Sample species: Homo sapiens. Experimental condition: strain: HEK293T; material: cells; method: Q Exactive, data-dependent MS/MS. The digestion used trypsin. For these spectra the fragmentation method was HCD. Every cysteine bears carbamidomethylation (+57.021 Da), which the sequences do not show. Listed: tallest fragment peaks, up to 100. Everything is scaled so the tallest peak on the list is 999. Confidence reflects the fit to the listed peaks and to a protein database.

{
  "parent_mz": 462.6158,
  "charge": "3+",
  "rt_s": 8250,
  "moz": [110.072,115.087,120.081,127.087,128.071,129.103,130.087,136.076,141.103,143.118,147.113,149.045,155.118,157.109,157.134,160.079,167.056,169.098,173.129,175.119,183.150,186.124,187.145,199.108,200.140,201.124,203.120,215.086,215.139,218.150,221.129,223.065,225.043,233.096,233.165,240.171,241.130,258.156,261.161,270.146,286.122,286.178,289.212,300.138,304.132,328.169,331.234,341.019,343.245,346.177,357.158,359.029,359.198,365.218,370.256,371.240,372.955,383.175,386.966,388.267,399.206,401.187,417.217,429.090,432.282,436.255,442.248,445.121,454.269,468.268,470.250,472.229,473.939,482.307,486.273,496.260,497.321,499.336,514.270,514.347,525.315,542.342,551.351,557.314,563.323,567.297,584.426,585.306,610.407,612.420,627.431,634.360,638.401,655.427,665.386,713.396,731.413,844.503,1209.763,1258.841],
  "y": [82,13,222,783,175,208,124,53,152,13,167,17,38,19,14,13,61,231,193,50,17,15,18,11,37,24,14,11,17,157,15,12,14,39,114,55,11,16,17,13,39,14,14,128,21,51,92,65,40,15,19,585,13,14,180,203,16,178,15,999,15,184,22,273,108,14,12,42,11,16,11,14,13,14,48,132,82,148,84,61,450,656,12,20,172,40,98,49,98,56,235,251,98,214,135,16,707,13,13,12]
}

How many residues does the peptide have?
It has 12 residues.

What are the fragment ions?
- 147.11: y1 +K
- 218.15: y2 +A
- 331.23: y3 +I
- 432.28: y4 +T
- 563.32: y5 +M
- 634.36: y6 +A
- 731.41: y7 +P
- 844.50: y8 +I
- 258.16: b2 +RT
- 371.24: b3 +L
- 186.12: b3++
- 542.34: b4 +K(+43.01)
- 655.43: b5 +I
- 129.10: y1-H2O
- 130.09: y1-NH3
- 200.14: y2-H2O
- 201.12: y2-NH3
- 713.40: y7-H2O
- 241.13: b2-NH3
- 525.32: b4-NH3
- 638.40: b5-NH3
- 343.25: a3
- 514.35: a4
- 627.43: a5
- 286.12: int AMT-H2O
- 286.18: int TIA
- 300.14: int PAM
- 304.13: int AMT
- 328.17: int MTI-H2O
- 346.18: int MTI
- 401.19: int PAMT
- 417.22: int AMTI
- 514.27: int PAMTI
- 585.31: int PAMTIA

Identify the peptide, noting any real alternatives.
RTLK(+43.01)IPAMTIAK (95%)

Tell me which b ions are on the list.
b2, b3, b4 and b5.

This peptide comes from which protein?
60 kDa heat shock protein, mitochondrial (HSPD1, P10809), residues 470 to 481.

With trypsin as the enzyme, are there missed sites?
No cut occurred after R1, so the count is 1.